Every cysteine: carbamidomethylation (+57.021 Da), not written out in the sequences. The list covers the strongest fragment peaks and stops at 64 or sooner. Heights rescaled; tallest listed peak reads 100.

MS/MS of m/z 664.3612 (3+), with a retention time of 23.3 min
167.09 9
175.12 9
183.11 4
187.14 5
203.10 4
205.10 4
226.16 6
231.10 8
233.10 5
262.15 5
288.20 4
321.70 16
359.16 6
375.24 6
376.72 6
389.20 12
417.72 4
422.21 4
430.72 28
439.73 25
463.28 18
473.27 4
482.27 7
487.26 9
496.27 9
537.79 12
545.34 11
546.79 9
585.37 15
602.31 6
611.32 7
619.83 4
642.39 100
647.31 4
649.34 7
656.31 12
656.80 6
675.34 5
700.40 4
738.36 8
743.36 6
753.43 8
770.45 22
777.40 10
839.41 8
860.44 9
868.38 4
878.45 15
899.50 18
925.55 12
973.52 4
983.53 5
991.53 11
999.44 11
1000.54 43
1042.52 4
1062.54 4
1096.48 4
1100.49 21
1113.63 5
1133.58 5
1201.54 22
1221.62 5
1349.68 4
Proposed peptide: KPNHTAQTITEQPGLLSR
Assignment confidence: 99%
Mods: none; Cleavages seen: 12 of 17; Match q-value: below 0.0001; Species: Photorhabdus laumondii
Peak labels: 175.12: y1+; 203.10: internal TE-CO; 226.16: b2+; 231.10: internal TE; 262.15: y2+; 321.70: y6++; 359.16: internal TEQ; 375.24: y3+; 376.72: y7-H2O++; 389.20: b7++; 430.72: b8-H2O++; 439.73: b8++; 487.26: b9-H2O++; 496.27: b9++; 537.79: b10-H2O++; 545.34: y5+; 546.79: b10++; 602.31: b11-H2O++; 611.32: b11++; 642.39: y6+; 649.34: b6+; 675.34: b12++; 753.43: y7-NH3+; 770.45: y7+; 777.40: b7+; 860.44: b8-H2O+; 878.45: b8+; 899.50: y8+; 973.52: b9-H2O+; 983.53: y9-NH3+; 991.53: b9+; 1000.54: y9+; 1113.63: y10+; 1221.62: b11+; 1349.68: b12+

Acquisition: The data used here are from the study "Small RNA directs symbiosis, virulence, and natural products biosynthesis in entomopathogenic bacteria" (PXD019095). The sample material stems from Photorhabdus laumondii. Enzymatic digestion was performed using trypsin. The instrument was Q Exactive.